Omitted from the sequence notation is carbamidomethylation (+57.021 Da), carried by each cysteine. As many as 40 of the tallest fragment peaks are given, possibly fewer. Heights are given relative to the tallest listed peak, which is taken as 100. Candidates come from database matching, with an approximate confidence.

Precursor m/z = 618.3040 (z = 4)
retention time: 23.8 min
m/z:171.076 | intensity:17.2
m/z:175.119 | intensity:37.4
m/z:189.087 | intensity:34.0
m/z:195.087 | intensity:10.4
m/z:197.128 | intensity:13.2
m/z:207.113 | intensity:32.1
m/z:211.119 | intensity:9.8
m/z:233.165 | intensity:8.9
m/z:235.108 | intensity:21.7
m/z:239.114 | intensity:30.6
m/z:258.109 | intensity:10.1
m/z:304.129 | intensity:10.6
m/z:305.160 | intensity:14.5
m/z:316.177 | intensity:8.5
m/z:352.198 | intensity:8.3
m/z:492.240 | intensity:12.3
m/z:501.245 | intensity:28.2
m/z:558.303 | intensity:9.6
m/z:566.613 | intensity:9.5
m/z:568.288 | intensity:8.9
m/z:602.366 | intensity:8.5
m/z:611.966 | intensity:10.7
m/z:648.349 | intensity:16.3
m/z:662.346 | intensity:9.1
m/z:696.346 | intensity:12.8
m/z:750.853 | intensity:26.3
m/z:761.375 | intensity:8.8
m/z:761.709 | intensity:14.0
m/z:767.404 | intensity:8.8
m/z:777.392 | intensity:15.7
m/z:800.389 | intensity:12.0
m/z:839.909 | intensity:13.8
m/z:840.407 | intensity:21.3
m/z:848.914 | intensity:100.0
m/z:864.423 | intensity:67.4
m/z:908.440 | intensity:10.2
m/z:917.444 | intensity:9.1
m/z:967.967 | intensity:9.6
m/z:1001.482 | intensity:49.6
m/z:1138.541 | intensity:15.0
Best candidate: TSSFLTHPVFNTHHSETQMLR
Conf.: 99%
Mods: none
Monoisotopic mass: 2469.1859 Da
Matched intensity: 86%
From protein: Glycine dehydrogenase (decarboxylating) (gcvP, B6ES35)
Taxon: Aliivibrio salmonicida
Neutral mass: 2469.187 Da
Fragment assignments: b(2)-H2O = 171.076 | y(1) = 175.119 | b(2) = 189.087 | internal PV = 197.128 | internal SF-CO = 207.113 | internal TH-CO = 211.119 | internal SF = 235.108 | internal TH = 239.114 | b(3)-H2O = 258.109 | internal LTH = 352.198 | y(8)-H2O²⁺ = 492.240 | y(8)²⁺ = 501.245 | y(15)³⁺ = 611.966 | y(5) = 648.349 | internal PVFNTH = 696.346 | y(12)²⁺ = 750.853 | y(19)³⁺ = 761.375 | y(19)³⁺ M+1 = 761.709 | y(6) = 777.392 | y(13)²⁺ = 800.389 | y(14)-H2O²⁺ = 839.909 | y(14)-NH3²⁺ = 840.407 | y(14)²⁺ = 848.914 | y(7) = 864.423 | y(15)-H2O²⁺ = 908.440 | y(15)²⁺ = 917.444 | y(16)²⁺ = 967.967 | y(8) = 1001.482 | y(9) = 1138.541

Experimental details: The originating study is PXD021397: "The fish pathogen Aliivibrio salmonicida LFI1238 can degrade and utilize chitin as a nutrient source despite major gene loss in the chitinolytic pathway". The sample analysed here came from Aliivibrio salmonicida LFI1238. Experimental condition: strain: LFI1238; medium: minimal medium with 1% beta-chitin as sole carbon source; time: mid-exponential phase. The protein sample was treated with trypsin for digestion. Setup: Q Exactive, HCD.